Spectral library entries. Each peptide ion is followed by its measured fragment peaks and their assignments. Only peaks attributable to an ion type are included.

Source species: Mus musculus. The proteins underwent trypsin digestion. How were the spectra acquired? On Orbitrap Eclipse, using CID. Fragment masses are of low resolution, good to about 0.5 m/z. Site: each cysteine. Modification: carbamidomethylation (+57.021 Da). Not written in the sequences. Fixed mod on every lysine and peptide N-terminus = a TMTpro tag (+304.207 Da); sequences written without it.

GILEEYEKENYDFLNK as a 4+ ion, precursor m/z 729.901
- (451.41 36) y1+
- (565.39 100) y2+
- (566.48 47) y2+ isotope
- (678.58 32) y3+
- (717.41 12) b4+
- (825.48 10) y4+
- (846.53 14) b5+
- (850.80 66) b9++
- (940.49 23) y5+
- (941.34 8) y5+ isotope
- (989.37 16) b11++
- (1046.72 30) b12++
- (1120.48 38) b13++ or b7-H2O+
How sure: 99%